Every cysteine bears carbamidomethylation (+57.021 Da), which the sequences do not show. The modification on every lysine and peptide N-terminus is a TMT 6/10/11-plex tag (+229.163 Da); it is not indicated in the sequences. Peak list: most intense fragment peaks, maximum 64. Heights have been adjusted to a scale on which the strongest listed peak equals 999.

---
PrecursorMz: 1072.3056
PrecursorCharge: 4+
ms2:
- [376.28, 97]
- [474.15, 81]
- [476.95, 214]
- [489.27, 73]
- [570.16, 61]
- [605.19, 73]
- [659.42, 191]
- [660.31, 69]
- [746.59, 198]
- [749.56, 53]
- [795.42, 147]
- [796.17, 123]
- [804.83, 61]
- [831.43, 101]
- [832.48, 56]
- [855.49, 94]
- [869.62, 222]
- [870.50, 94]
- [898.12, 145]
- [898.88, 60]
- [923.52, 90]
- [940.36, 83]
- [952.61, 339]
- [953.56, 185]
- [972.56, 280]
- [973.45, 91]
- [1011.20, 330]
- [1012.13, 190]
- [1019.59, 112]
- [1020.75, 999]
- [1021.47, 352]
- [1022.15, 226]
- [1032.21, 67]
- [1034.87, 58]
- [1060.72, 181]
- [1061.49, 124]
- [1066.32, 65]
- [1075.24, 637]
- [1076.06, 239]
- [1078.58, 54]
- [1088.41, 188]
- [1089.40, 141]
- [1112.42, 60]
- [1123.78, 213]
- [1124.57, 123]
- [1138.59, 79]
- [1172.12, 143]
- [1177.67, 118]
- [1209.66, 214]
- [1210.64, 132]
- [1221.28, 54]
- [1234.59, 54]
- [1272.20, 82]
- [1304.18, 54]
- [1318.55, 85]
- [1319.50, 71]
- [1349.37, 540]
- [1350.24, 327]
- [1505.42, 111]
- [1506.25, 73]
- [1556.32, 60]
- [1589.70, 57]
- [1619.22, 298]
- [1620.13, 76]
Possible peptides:
  EDKPPLAPSGGTEGPEQPPPPCPSQTGS(+79.97)PPVGLIK [80%]
  EDKPPLAPSGGTEGPEQPPPPCPSQT(+79.97)GSPPVGLIK [10%]
  EDKPPLAPSGGTEGPEQPPPPCPS(+79.97)QTGSPPVGLIK [10%]
Protein match: Ataxin-2-like protein (ATXN2L, Q8WWM7)
Residues: 607-641
Measured neutral mass: 4285.193 Da
Peak identities, assuming the first:
* 376.28 = y1
* 489.27 = y2
* 659.42 = y4
* 855.49 = y6
* 952.61 = y7
* 476.95 = y7++
* 1589.70 = y13
* 795.42 = y13++
* 1021.47 = y17++
* 474.15 = b2
* 831.43 = b3
* 1138.59 = b6
* 570.16 = b6++
* 1209.66 = b7
* 605.19 = b7++
* 804.83 = b12++
* 869.62 = b13++
* 898.12 = b14++
* 1011.20 = b16++
* 1075.24 = b17++
* 1123.78 = b18++
* 1172.12 = b19++
* 1349.37 = b22++
* 1505.42 = b25++
* 1078.58 = y9-H3PO4
* 746.59 = y13-H3PO4++
* 923.52 = y16-H3PO4++
* 1060.72 = y18-H2O++
* 1619.22 = b28-H3PO4++
* 660.31 = y4 M+1
* 832.48 = b3 M+1
* 953.56 = y7 M+1
* 1210.64 = b7 M+1

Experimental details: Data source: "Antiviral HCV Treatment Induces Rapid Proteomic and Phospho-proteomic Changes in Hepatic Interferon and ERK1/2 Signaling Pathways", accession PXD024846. Organism: Homo sapiens. Recorded for this sample: material: liver biopsy; clinical group: chronic hepatitis C virus infection; treatment: before and after direct-acting antiviral therapy mixed in TMT plex. Mass spectrometer used: Orbitrap Fusion. Low-resolution MS/MS; allow 0.5 m/z on fragment masses.